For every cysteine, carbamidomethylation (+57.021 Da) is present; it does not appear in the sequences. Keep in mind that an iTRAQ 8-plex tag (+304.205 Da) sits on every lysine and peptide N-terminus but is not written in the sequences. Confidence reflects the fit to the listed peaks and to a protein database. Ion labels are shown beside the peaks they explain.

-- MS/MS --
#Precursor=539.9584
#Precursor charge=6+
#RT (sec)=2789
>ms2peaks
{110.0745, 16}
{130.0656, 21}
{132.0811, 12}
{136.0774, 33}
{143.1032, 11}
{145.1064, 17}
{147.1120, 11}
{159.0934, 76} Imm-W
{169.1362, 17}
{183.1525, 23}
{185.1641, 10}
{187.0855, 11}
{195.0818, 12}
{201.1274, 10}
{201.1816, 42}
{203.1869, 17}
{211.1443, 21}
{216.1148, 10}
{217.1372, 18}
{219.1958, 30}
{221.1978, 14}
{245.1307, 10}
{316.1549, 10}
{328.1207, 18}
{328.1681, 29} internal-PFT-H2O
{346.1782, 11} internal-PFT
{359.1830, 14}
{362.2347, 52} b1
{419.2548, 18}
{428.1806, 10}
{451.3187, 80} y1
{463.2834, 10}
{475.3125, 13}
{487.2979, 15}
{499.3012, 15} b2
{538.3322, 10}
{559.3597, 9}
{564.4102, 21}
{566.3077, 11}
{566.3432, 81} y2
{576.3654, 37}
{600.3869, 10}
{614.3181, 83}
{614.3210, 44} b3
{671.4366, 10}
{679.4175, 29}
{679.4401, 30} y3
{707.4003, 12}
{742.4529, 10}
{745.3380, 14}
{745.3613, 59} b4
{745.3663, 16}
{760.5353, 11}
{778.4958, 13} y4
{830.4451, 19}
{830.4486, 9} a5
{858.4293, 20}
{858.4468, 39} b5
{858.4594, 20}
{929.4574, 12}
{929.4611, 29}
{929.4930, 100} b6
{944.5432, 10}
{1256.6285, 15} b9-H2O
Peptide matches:
1. GHDMLAPFTAGWQTTDVNPLVIDK	very likely
Molecular formula: C132[13C]14H228N36[15N]2O42S
Precursor error: +1.9 ppm
Intensity explained: 43%
Cleavages seen: 10 of 23
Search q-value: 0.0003

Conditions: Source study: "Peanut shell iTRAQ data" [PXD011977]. The analysed material came from Arachis hypogaea. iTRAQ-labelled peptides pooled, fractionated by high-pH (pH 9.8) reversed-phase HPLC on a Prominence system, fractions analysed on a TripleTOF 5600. Digestion enzyme: trypsin. These spectra were measured on TripleTOF 5600.